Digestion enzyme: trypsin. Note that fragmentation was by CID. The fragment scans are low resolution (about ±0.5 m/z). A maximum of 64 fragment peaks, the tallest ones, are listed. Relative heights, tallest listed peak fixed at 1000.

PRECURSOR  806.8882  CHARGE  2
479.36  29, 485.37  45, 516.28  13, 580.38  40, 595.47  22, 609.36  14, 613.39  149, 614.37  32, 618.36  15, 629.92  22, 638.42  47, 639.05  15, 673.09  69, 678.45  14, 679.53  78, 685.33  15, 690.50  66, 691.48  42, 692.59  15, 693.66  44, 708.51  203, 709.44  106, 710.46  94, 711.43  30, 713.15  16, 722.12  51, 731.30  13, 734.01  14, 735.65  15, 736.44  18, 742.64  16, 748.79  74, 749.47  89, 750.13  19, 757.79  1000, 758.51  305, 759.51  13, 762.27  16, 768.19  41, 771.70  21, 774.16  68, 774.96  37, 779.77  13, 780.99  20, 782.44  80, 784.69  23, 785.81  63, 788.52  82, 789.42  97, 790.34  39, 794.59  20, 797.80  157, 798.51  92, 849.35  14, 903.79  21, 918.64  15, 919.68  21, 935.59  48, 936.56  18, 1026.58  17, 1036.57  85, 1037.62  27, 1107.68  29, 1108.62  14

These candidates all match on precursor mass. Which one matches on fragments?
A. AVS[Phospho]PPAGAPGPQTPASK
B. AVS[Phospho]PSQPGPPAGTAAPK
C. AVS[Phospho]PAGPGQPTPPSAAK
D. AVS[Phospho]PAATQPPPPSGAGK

The answer is D.

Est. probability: 0.99
Peak assignments: {"613.39": "y7", "935.59": "y10 +QPP", "1036.57": "y11 +T", "1107.68": "y12 +A", "638.42": "y14++ +PA", "595.47": "y7-H2O", "479.36": "b6-H3PO4", "580.38": "b7-H3PO4", "708.51": "b8-H3PO4", "788.52": "b8-H2O", "789.42": "b8-NH3 or y9-H2O", "757.79": "prec-H3PO4++", "797.80": "prec-H2O++", "614.37": "y7 iso1", "709.44": "b8-H3PO4 iso1", "936.56": "y10 iso1", "1037.62": "y11 iso1", "1108.62": "y12 iso1"}